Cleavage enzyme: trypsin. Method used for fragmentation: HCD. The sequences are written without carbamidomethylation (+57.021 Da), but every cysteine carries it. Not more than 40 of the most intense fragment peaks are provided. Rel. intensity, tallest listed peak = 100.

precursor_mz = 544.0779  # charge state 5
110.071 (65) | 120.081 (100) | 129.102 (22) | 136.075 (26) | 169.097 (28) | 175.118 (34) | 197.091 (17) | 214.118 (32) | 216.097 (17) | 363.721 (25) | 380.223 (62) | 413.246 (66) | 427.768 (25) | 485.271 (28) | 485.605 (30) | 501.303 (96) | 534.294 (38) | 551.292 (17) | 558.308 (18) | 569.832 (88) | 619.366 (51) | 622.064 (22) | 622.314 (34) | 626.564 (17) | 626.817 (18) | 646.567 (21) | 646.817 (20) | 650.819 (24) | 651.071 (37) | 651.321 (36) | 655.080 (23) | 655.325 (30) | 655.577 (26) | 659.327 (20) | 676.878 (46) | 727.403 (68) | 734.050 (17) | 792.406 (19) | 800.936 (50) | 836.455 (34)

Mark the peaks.
175.118  y1
363.721  y6++
427.768  y7++
501.303  y8++
569.832  y9++
380.223  y9+++
619.366  y10++
413.246  y10+++
676.878  y11++
727.403  y12++
485.271  y12+++
800.936  y13++
534.294  y13+++
836.455  y14++
734.050  y18+++
214.118  b2
197.091  b2-NH3
110.071  imm H
120.081  imm F
136.075  imm Y
485.605  y12+++ isotope

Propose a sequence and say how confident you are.
VNESSHYDLAFTDVHFKPGQIRR (prob. 99%)